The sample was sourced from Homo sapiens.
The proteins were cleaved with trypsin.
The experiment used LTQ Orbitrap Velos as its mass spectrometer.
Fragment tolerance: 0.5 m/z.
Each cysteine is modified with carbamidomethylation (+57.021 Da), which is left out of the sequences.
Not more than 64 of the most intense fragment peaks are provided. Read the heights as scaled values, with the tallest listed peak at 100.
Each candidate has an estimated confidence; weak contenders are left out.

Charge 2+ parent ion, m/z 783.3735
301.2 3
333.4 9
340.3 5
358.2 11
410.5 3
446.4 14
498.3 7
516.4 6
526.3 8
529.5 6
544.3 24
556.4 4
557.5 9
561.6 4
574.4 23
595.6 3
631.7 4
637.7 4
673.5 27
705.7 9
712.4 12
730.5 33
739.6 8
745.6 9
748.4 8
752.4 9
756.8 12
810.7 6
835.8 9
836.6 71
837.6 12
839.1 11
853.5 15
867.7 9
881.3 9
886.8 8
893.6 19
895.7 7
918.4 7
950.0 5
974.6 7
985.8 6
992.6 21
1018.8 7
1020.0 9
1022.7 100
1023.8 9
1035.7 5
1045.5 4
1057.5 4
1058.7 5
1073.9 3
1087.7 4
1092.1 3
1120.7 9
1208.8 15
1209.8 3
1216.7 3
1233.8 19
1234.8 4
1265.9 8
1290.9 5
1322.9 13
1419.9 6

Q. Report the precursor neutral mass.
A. Taking the proton mass 1.00728 off the m/z and then multiplying by 2 gives 1564.732 Da.

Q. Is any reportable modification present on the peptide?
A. Yes; acetylation on the N-terminus.

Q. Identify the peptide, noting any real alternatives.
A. [Acetyl]-NSGGWWYVQIGEK [0.90]

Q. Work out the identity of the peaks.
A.
- b3, 301.2
- y3, 333.4
- b4-18, 340.3
- b4, 358.2
- y4, 446.4
- a5, 516.4
- b5-18, 526.3
- b5, 544.3
- y5-18, 556.4
- y5-17, 557.5
- y5, 574.4
- y6, 673.5
- y12^2, 705.7
- b6-18, 712.4
- b6, 730.5
- y7, 836.6
- y7 iso1, 837.6
- b7, 893.6
- b8-18, 974.6
- b8, 992.6
- y8, 1022.7
- y8 iso1, 1023.8
- b9, 1120.7
- y9, 1208.8
- y9 iso1, 1209.8
- b10-17, 1216.7
- b10, 1233.8
- b10 iso1, 1234.8
- y10, 1265.9
- b11, 1290.9
- y11, 1322.9
- b12, 1419.9

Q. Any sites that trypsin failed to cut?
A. None present.

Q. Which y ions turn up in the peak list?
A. y3, y4, y5, y6, y7, y8, y9, y10, y11 and y12.

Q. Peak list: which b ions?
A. b3, b4, b5, b6, b7, b8, b9, b10, b11 and b12.